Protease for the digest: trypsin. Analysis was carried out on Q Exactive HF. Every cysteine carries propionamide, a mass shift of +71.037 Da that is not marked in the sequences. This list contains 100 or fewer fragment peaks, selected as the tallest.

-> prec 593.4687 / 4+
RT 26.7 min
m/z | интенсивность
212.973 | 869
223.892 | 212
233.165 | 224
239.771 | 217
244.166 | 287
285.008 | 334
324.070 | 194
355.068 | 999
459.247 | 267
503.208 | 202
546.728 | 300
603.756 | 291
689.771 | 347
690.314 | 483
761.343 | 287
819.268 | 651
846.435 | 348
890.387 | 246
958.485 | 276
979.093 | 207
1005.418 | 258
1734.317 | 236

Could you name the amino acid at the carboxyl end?
R, that is, arginine.

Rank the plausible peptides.
1. CDHYNDCGDNSDEAGCHFR: confident, 99%

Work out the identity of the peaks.
* 819.27 = b6
* 690.31 = y5
* 689.77 = y12++
* 546.73 = y9++
* 603.76 = y10++
* 761.34 = y6
* 459.25 = y3
* 1005.42 = y8
* 890.39 = y7
* 503.21 = y8++

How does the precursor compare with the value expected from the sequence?
Computed m/z 593.4694, giving -1.2 ppm error.

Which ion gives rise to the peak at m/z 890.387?
Ion y7 is the peak at m/z 890.387: the last 7 residues (EAGCHFR), charge 1+.

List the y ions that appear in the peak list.
y3, y5, y6, y7, y8, y9, y10 and y12.

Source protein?
Low-density lipoprotein receptor-related protein 2 (LRP2, F1N6H1), residues 2755 to 2773.